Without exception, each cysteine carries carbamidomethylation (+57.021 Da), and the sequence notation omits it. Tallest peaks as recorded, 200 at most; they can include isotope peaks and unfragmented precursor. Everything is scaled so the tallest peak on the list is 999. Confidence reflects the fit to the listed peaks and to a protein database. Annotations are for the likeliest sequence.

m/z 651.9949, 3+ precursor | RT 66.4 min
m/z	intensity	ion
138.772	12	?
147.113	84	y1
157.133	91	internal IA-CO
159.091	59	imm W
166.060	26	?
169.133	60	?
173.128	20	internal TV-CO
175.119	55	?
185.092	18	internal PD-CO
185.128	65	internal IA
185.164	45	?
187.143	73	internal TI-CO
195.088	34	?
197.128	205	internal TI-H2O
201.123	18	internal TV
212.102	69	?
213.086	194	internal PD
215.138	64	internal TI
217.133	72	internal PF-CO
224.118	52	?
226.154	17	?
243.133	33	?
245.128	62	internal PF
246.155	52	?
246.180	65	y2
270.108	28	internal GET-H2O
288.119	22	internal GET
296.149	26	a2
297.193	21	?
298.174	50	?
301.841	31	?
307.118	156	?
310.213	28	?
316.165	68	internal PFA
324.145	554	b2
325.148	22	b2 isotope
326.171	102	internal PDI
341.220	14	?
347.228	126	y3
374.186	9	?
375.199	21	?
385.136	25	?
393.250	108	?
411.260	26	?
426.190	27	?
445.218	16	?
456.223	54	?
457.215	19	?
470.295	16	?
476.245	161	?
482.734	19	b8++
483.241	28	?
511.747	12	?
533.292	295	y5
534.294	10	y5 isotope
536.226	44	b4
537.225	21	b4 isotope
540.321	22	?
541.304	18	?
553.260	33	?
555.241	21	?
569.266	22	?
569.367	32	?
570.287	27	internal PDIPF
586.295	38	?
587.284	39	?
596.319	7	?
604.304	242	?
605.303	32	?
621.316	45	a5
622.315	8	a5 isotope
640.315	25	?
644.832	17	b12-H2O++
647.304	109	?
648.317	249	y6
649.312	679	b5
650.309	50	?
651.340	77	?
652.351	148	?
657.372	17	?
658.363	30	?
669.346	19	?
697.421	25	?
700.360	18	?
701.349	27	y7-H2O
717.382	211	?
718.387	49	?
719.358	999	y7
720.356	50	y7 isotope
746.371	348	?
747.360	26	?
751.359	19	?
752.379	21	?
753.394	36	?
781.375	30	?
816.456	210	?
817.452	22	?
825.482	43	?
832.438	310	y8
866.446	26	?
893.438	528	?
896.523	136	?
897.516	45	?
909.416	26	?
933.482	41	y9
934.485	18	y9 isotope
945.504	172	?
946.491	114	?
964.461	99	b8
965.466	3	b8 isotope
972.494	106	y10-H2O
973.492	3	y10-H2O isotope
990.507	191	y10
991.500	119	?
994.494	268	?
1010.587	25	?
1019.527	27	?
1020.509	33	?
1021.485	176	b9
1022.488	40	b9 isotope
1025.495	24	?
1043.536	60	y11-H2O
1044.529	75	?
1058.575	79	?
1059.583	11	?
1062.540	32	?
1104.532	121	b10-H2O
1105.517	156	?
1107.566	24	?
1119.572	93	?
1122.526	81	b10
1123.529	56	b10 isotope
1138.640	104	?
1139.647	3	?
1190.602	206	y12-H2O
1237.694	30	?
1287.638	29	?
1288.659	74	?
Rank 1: WHPDIPFAGTIADGETVK, probability 99%
Modified residues: none
Share of listed intensity explained: 52%
Backbone bonds with an ion: 12 of 17
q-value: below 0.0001
Taxon: Sordaria macrospora
Stretches of unproven order: W1-H2, P3-D4, P6-A8, G14-E15

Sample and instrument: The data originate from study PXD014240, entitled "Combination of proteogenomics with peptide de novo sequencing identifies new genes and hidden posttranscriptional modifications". Sample species: Sordaria macrospora. Conditions of this sample: strain: R19027 (wild type); genotype: wild type; genome: PRJNA391581; material: mycelium; time: 7 days; medium: BMM liquid medium; method: trypsin digestion, pH 8. Proteins were cut into peptides with trypsin.